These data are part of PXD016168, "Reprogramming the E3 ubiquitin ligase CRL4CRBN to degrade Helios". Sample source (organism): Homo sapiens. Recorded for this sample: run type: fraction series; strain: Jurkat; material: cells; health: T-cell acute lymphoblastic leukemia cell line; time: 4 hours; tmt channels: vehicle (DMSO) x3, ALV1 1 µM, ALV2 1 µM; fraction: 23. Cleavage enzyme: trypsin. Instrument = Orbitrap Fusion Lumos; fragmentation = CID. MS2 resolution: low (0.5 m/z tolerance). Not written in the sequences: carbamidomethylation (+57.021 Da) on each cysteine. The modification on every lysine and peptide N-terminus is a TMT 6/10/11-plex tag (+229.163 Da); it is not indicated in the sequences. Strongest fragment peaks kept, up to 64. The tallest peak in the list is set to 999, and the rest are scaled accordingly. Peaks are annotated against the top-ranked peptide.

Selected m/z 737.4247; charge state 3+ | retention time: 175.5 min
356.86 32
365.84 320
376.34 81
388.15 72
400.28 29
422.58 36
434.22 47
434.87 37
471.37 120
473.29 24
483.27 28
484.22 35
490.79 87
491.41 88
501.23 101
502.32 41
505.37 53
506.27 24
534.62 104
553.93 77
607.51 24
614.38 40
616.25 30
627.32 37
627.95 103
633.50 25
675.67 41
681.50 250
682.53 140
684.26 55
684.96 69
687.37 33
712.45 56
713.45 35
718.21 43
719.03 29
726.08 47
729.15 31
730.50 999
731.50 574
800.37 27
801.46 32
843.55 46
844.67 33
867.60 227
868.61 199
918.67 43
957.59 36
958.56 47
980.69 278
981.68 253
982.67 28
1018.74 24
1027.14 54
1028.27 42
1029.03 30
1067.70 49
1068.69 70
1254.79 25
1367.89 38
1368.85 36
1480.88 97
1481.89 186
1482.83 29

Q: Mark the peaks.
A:
m/z 376.34: y1
m/z 505.37: y2
m/z 633.50: y3
m/z 730.50: y4
m/z 365.84: y4²⁺
m/z 843.55: y5
m/z 957.59: y6
m/z 400.28: b2
m/z 471.37: b3
m/z 681.50: b5
m/z 867.60: b6
m/z 980.69: b7
m/z 490.79: b7²⁺
m/z 1067.70: b8
m/z 534.62: b8²⁺
m/z 1367.89: b11
m/z 1480.88: b12
m/z 712.45: y4-H2O
m/z 1068.69: y7-H2O
m/z 553.93: b9-H2O²⁺
m/z 506.27: y2 M+1
m/z 682.53: b5 M+1
m/z 731.50: y4 M+1
m/z 1368.85: b11 M+1

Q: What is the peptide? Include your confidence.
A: GIAPIWISGENIPQEK
How sure: 99%

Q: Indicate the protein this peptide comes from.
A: Programmed cell death protein 2 (PDCD2, Q16342), residues 261 to 276.

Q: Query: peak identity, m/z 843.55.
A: m/z 843.55 is assigned as y5, that is, the last 5 residues (IPQEK), charge 1+.